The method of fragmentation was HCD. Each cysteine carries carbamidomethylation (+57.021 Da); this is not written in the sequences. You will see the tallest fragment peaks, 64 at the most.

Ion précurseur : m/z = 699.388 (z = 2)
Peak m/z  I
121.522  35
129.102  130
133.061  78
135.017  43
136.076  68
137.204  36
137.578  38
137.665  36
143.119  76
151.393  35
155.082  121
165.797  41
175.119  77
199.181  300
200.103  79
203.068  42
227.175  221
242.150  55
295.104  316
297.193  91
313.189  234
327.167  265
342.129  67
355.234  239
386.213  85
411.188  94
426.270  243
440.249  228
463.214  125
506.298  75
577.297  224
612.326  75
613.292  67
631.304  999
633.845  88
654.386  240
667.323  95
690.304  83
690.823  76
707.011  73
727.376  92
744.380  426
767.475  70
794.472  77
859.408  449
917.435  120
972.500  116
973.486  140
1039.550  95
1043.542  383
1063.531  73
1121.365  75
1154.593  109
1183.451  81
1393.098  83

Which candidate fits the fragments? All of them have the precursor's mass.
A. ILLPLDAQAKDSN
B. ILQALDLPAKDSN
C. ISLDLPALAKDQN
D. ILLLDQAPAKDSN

Final answer: B, ILQALDLPAKDSN.

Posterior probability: 99%
Assignments: 631.304: y6+; 859.408: y8+; 744.380: y7+; 1043.542: y10+; 199.181: a2+; 426.270: b4+; 654.386: b6+; 355.234: b3+; 313.189: internal-LQA; 577.297: y11-H2O++; 227.175: b2+; 463.214: y4+; 972.500: y9+; 297.193: internal-PAK; 633.845: y12-H2O++; 200.103: internal-QA; 133.061: y1+; 767.475: b7+; 613.292: y6-H2O+; 242.150: internal-LQ; 203.068: y2-NH3+